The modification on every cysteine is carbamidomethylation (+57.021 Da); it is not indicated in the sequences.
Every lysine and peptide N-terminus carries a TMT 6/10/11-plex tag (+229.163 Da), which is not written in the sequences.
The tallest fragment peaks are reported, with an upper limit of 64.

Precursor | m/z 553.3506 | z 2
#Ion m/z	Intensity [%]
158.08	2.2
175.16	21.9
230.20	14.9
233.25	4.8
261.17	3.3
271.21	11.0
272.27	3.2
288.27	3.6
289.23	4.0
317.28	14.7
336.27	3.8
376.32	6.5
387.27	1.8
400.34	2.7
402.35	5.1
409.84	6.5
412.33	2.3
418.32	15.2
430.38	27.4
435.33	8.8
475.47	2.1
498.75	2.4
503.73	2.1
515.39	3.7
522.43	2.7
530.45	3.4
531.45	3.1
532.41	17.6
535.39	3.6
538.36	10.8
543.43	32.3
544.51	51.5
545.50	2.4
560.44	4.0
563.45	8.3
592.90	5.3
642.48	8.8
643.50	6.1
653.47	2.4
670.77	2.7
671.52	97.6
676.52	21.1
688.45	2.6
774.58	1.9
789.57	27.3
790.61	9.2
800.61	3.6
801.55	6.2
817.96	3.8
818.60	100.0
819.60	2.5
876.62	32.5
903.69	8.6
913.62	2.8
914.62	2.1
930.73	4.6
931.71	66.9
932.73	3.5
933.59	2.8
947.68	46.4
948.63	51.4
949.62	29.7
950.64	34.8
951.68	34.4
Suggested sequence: SLLQFLR
Certainty: 0.99
Other candidates: none in contention
Formula: C49[13C]4H89N12[15N]O12 | Error: +0.7 ppm | Cleavages seen: 6 of 6 | Protein match: 5'-deoxynucleotidase HDDC2 (HDDC2, Q7Z4H3) | Neutral mass: 1104.687 Da
Peak labels: 158.08 is y1-NH3, 175.16 is y1, 271.21 is y2-NH3, 288.27 is y2, 289.23 is a1, 317.28 is b1, 402.35 is a2, 412.33 is b2-H2O, 418.32 is y3-NH3, 430.38 is b2, 435.33 is y3, 515.39 is a3, 543.43 is b3, 544.51 is precursor-H2O++, 563.45 is y4, 653.47 is b4-H2O, 671.52 is b4, 676.52 is y5, 789.57 is y6, 790.61 is y6 M+1, 800.61 is b5-H2O, 801.55 is b5-NH3, 818.60 is b5, 819.60 is b5 M+1, 903.69 is a6, 913.62 is b6-H2O, 931.71 is b6, 932.73 is b6 M+1

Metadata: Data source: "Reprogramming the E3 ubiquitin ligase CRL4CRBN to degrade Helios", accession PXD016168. The sample material stems from Homo sapiens. Sample conditions: run type: fraction series; strain: Jurkat; material: cells; health: T-cell acute lymphoblastic leukemia cell line; time: 4 hours; tmt channels: vehicle (DMSO) x3, ALV1 1 µM, ALV2 1 µM; fraction: 20. Protease used: trypsin. Mass spectrometer Orbitrap Fusion Lumos, fragmentation CID. Fragment tolerance: 0.5 m/z.